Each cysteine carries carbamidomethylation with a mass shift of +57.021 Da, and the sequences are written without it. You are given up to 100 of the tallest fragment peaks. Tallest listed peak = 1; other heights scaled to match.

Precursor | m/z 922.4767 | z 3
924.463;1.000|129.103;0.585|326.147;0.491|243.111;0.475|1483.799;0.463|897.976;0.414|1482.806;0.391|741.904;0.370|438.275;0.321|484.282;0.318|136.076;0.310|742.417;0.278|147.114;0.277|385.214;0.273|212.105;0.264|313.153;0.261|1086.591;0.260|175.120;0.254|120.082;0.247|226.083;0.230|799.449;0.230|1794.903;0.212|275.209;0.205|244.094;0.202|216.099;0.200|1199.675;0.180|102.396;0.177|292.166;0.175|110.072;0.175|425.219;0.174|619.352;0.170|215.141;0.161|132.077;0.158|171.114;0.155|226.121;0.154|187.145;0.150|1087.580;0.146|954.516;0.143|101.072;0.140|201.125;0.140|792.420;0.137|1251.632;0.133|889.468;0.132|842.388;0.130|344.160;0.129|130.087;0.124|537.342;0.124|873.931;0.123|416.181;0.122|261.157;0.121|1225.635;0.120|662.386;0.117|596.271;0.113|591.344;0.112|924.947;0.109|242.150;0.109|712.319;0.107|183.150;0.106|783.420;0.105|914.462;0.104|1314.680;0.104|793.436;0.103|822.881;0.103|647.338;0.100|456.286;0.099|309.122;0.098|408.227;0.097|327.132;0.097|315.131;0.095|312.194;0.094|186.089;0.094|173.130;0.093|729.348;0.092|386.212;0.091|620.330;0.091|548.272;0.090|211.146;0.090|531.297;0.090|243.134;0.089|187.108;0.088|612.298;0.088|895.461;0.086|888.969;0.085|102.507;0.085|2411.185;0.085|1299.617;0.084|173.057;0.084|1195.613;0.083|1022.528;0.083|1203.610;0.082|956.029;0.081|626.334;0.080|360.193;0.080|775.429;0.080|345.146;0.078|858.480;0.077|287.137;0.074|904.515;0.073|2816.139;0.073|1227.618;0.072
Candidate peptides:
1. NQTVTNAELPNTPADISTVHATTTLR: 0.99
Elemental formula: C116H193N35O43 | Calculated monoisotopic mass: 2764.3992 Da | Share of listed intensity explained: 39% | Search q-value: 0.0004 | Measured neutral mass: 2764.408 Da | Stretches of unproven order: N1-Q2, V4-A7, P10-N11, P13-A14, S17-V19, T22-L25
Peak annotations: y1 175.120, y5 591.344, y6 662.386, y7 799.449, y10 1086.591, y11 1199.675, y12 1314.680, y14 1482.806, y14 2+ 741.904, y15 2+ 792.420, y17 1794.903, y17 2+ 897.976, y18 2+ 954.516, b2 243.111, b3 344.160, b7 729.348, y15-H2O 2+ 783.420, y17-H2O 2+ 888.969, y17-NH3 2+ 889.468, b2-NH3 226.083, b3-H2O 326.147, b3-NH3 327.132, b4-H2O 425.219, b7-NH3 712.319, internal TNA 287.137, internal PNT 313.153, internal NAE 315.131, internal TNAE 416.181, internal PNTPAD 596.271, Q immonium 101.072, H immonium 110.072, y14 iso1 1483.799

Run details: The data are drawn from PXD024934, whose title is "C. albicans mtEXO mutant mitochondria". The sample comes from Candida albicans. The protein sample was treated with trypsin for digestion. Instrument: LTQ Orbitrap Elite, HCD.